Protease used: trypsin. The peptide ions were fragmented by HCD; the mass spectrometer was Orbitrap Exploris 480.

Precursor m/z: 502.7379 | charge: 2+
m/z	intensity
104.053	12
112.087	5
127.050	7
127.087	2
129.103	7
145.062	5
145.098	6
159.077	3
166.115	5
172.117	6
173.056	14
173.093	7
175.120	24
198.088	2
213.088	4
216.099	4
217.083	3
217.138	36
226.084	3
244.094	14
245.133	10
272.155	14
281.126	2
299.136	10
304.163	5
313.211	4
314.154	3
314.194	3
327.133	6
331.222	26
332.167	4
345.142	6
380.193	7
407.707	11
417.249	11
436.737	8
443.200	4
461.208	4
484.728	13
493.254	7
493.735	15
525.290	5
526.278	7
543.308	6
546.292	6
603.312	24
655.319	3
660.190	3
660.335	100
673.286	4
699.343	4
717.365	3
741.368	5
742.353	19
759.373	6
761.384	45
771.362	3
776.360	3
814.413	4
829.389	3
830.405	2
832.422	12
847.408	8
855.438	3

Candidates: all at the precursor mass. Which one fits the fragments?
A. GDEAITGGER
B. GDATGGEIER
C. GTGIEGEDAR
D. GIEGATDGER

Selected: B, GDATGGEIER. Matching b and y ions: 4 for A, 11 for B, 3 for C and 2 for D.

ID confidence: 0.99
Matched peaks: 660.335 (y(6)); 761.384 (y(7)); 603.312 (y(5)); 175.120 (y(1)); 493.735 (precursor-H2O^2); 244.094 (b(3)); 173.056 (b(2)); 832.422 (y(8)); 417.249 (y(3)); 407.707 (y(8)-H2O^2); 173.093 (int(AT)); 327.133 (b(4)-H2O); 345.142 (b(4)); 145.098 (int(AT-CO)); 546.292 (y(4)); 112.087 (imm. R-NH3); 145.062 (a(2)); 304.163 (y(2)); 216.099 (a(3)); 814.413 (y(8)-H2O); 226.084 (b(3)-H2O); 159.077 (int(TG))
Another precursor seems to contribute: MLSEPDRR, charge 2, m/z 502.26; its peaks: 245.133 (b(2)); 331.222 (y(2)); 332.167 (b(3)); 461.208 (b(4)); 673.286 (b(6)); 759.373 (y(6)); 829.389 (b(7))